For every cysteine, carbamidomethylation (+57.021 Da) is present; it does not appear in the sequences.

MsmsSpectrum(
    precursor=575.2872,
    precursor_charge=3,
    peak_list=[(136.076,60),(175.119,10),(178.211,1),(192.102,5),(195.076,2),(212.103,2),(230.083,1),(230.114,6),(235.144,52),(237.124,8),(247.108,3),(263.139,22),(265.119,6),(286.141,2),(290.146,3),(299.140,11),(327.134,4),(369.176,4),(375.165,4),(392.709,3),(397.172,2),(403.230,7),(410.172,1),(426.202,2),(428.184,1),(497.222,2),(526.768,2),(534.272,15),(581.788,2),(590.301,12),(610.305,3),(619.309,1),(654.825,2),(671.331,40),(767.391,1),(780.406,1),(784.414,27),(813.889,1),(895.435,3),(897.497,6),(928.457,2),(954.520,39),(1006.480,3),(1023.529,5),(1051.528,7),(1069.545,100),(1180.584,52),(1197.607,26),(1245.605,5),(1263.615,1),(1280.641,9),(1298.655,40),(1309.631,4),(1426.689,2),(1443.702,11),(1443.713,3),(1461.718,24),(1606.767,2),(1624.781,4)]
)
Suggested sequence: VYYTQN[Deamidated]GILHMLDR (confidence 99%)
Mods: deamidation on N6
Formula: C77H118N20O23S
Calculated monoisotopic mass: 1722.8399 Da
Bonds covered: 13 of 13
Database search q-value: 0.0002
Stretches of unproven order: none
Interpreted peaks: immonium Y at 136.076, y(1) at 175.119, internal-TQ-H2O at 212.103, internal-TQ at 230.114, a(2) at 235.144, internal-YT-CO at 237.124, internal-YT-H2O at 247.108, b(2) at 263.139, internal-YT at 265.119, internal-N[Deamidated]GI at 286.141, y(2) at 290.146, internal-YY-CO at 299.140, internal-YY at 327.134, y(6)++ at 392.709, y(3) at 403.230, internal-YYT-H2O at 410.172, b(3) at 426.202, internal-YYT at 428.184, internal-HMLD at 497.222, y(9)-NH3++ at 526.768, y(4) at 534.272, y(10)-H2O++ at 590.301, y(5) at 671.331, y(6)-NH3 at 767.391, y(6) at 784.414, y(7) at 897.497, y(8) at 954.520, y(9)-H2O at 1051.528, y(9) at 1069.545, y(10)-NH3 at 1180.584, y(10) at 1197.607, y(11)-H2O at 1280.641, y(11) at 1298.655, y(12)-H2O at 1443.702, y(12) at 1461.718, y(13)-H2O at 1606.767, y(13) at 1624.781

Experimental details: Organisms in this study: Spodoptera frugiperda and Trichoplusia ni. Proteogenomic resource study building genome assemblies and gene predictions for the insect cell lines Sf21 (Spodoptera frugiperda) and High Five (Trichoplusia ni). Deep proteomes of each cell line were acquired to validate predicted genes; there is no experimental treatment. Enzymatic digestion was performed using trypsin. Fragment peaks have been charge-reduced to 1+ wherever their charge could be determined.